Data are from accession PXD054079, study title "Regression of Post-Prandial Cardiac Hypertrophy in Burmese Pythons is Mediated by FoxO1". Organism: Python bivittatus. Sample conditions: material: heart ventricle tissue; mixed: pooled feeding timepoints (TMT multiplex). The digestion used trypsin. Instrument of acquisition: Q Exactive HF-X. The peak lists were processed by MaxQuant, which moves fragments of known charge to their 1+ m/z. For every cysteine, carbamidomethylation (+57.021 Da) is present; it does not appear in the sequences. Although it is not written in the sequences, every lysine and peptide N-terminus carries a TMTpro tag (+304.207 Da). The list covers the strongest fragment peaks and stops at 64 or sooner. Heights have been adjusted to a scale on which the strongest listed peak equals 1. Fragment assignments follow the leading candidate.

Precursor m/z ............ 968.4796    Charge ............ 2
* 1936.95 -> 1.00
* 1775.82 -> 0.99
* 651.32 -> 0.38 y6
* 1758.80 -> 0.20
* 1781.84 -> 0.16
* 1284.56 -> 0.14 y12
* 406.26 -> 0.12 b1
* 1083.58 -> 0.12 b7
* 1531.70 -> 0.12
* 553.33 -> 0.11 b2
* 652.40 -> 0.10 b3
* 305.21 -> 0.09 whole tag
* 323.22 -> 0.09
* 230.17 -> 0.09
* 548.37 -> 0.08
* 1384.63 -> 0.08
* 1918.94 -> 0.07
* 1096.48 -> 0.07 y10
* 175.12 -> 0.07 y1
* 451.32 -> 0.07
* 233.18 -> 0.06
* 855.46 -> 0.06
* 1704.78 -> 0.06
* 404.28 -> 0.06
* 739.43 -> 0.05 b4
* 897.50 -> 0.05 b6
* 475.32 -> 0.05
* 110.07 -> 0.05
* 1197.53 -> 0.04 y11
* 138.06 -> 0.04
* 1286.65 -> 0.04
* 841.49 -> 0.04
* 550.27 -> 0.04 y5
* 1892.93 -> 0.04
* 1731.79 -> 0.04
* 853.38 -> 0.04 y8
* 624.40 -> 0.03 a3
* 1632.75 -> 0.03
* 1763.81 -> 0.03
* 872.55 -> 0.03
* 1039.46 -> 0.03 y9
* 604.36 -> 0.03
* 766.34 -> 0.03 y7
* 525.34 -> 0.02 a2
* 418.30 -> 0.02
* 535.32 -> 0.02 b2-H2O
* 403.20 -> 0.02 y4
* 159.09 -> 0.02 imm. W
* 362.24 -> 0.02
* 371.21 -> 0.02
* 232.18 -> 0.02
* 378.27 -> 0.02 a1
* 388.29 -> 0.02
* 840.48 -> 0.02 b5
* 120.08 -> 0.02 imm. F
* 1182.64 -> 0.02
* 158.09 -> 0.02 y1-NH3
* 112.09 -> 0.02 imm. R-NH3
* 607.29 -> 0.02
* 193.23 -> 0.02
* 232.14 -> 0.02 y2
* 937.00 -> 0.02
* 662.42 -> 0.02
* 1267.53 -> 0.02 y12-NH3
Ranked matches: {"TFVSTGWSDTFGNGR": "99%"}
Theoretical neutral mass: 1934.9447 Da
Precursor mass error: -0.0 ppm
Bonds covered: 13 of 14
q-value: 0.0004
Species: Python bivittatus
Observed mass: 1934.945 Da